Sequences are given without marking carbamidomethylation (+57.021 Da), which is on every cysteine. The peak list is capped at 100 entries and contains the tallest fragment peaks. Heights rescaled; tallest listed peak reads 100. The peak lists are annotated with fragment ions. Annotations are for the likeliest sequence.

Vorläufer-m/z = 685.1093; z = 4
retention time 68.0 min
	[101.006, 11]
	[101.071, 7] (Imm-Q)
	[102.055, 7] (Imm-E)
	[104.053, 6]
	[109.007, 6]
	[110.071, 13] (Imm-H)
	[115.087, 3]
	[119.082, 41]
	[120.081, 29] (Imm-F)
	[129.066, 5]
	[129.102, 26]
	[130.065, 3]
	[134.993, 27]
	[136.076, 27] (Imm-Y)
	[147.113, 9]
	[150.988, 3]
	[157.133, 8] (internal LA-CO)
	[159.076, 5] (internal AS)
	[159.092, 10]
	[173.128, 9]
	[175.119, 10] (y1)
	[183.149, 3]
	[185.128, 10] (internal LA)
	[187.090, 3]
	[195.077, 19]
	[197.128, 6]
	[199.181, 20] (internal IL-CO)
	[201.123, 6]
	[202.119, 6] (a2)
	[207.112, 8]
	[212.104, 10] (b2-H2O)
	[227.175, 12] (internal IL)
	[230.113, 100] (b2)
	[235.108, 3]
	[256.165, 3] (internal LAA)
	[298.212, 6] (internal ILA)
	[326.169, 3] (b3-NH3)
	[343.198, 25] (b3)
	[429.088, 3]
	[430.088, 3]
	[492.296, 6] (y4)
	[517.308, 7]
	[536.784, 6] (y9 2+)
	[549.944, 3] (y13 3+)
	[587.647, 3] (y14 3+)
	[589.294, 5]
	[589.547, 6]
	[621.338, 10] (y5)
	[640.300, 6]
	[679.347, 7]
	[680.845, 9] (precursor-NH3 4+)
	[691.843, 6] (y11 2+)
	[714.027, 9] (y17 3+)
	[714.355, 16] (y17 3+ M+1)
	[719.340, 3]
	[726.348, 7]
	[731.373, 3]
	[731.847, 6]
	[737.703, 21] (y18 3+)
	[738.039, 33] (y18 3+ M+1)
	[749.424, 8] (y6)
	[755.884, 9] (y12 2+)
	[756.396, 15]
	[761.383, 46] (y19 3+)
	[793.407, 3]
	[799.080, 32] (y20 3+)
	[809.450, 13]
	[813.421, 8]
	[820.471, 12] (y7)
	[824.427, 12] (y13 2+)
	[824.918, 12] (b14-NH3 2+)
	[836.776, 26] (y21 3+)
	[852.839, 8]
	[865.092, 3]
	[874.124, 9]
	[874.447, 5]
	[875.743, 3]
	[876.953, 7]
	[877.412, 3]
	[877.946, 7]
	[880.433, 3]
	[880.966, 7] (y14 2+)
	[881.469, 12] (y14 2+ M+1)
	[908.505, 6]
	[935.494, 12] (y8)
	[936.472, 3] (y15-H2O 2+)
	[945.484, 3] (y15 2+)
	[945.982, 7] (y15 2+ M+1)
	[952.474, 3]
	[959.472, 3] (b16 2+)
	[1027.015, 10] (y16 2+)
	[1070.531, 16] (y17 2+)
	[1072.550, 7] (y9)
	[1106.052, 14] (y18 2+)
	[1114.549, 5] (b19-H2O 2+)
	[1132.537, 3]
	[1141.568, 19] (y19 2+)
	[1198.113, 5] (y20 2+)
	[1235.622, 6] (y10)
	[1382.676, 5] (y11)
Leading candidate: TQILAASYELHKFYHDAKEIFGR
Conf.: 0.99
Modifications: none
Calculated mass: 2736.4024 Da
Error: +2.1 ppm
Protein: Spectrin beta chain, non-erythrocytic 1 (SPTBN1, Q01082)
Protein's organism: Homo sapiens
Precursor neutral mass: 2736.408 Da

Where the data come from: Sample species: Homo sapiens. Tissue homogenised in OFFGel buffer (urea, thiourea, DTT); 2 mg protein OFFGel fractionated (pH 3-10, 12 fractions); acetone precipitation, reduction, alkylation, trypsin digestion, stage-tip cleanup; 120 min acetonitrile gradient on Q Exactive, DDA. Sample details: run type: fraction series; material: ureter tissue; clinical group: healthy; extract: whole tissue protein extract, OFFGel isoelectric focusing prefractionation, tryptic digest; method: Q Exactive, 120 min reversed-phase gradient, DDA; fraction: OFFGel fraction 3. The digest was prepared with trypsin. Fragmentation mode: HCD.